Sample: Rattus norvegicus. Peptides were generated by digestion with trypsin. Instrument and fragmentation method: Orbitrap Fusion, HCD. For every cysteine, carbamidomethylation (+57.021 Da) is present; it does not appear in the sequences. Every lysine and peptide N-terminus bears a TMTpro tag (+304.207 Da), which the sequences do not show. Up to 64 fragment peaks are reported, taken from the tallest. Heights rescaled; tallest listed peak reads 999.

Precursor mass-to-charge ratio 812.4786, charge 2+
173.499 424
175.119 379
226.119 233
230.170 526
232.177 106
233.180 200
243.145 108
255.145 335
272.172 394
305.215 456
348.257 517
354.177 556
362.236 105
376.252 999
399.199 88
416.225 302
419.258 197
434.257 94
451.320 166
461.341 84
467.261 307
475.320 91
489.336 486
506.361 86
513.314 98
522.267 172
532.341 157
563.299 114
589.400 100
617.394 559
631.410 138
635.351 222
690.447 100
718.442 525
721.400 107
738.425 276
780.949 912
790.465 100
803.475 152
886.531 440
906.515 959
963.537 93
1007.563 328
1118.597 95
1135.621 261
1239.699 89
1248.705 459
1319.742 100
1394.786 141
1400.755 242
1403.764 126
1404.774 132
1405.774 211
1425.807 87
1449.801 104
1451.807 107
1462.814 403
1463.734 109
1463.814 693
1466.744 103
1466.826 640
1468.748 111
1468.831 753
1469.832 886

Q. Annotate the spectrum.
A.
175.119: y1
226.119: int PQ
255.145: y2-NH3
272.172: y2
305.215: cleaved tag
348.257: a1
354.177: int PQQ
376.252: b1
461.341: a2
467.261: int PQQI
489.336: b2
513.314: y4
522.267: int PAPQQ
589.400: a3
617.394: b3
635.351: int PAPQQI
690.447: a4
718.442: b4
721.400: y6-NH3
738.425: y6
803.475: p-H2O++
886.531: b6
906.515: y8
1007.563: y9
1118.597: y10-NH3
1135.621: y10
1239.699: b9
1248.705: y11

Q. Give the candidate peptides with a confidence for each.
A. ALQTPAPQQIPR [almost certain, 99%]

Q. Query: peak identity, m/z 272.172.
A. Ion: y2. m/z: 272.172. Corresponds to the last 2 residues (PR), charge 1+.

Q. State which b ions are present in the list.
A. b1, b2, b3, b4, b6 and b9.

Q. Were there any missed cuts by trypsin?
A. No site was missed.

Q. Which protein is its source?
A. Eukaryotic translation initiation factor 4 gamma, 3 (Eif4g3, A0A8I6A378), residues 93 to 104.